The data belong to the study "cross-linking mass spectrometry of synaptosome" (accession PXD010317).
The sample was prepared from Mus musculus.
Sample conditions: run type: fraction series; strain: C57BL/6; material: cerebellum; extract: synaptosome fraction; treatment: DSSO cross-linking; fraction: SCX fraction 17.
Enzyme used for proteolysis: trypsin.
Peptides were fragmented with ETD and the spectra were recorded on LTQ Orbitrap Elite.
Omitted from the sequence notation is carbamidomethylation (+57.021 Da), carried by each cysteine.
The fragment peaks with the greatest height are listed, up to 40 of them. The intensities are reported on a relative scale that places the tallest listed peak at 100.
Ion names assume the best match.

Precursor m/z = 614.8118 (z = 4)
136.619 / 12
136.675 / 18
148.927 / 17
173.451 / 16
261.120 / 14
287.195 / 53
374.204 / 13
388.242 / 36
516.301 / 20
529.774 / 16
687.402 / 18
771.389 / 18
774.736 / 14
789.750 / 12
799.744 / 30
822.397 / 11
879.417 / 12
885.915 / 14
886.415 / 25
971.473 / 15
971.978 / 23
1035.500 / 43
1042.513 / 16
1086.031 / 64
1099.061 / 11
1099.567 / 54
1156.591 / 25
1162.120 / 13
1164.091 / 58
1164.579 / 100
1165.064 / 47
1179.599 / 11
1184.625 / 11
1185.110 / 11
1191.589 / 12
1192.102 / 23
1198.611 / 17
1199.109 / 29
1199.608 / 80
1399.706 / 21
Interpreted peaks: c19 2+ 1086.031, c20 2+ 1164.091, z2 287.195, c18 2+ 1035.500, z3 388.242, z15 2+ iso1 886.415, c17 2+ iso1 971.978, c12 1399.706, z4 516.301, c6 687.402, z9 2+ 529.774, z18 2+ 1042.513, c17 2+ 971.473, c2 261.120, z15 2+ 885.915, c3 374.204, c15 2+ 879.417, z19 2+ 1099.061
Assignment: ENLLLSDSPPCRENDAIQTRK
Probability correct: 90%
Modifications: only the fixed ones; Precursor mass error: +2.3 ppm; Bonds covered: 9 of 20; Source protein: Rho-associated protein kinase 2 (Rock2, P70336); Position in protein: 418-438; Protein's organism: Mus musculus; Measured neutral mass: 2455.218 Da